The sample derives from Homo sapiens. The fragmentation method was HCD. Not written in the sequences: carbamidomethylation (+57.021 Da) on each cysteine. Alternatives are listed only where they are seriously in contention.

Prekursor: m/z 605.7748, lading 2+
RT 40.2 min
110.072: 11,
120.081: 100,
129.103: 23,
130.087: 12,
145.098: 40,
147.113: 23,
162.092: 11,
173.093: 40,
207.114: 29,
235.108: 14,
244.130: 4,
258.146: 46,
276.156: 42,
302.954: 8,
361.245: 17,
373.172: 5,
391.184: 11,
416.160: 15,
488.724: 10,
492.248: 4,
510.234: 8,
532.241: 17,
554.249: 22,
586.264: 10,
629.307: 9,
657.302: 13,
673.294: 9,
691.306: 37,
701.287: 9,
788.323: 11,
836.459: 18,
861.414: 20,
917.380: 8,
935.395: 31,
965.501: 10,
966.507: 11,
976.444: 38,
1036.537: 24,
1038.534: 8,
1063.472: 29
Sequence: FSDGLHYDEK (prob. 0.99)
Modified residues: none; Elemental formula: C54H75N13O19; Monoisotopic mass: 1209.5302 Da; Precursor error: +4.0 ppm; Cleavages seen: 8 of 9; Source protein: MORN repeat-containing protein 5 (MORN5, Q5VZ52); Measured neutral mass: 1209.535 Da
Identified fragments: 110.072 -> immonium H, 120.081 -> immonium F, 129.103 -> y1-18, 130.087 -> y1-17, 147.113 -> y1, 207.114 -> a2, 235.108 -> b2, 258.146 -> y2-18, 276.156 -> y2, 373.172 -> y3-18, 391.184 -> y3, 416.160 -> internal HYD, 488.724 -> y8(2+), 532.241 -> y9(2+), 554.249 -> y4, 629.307 -> a6, 657.302 -> b6, 673.294 -> y5-18, 691.306 -> y5, 861.414 -> y7, 917.380 -> b8-18, 935.395 -> b8, 976.444 -> y8, 1063.472 -> y9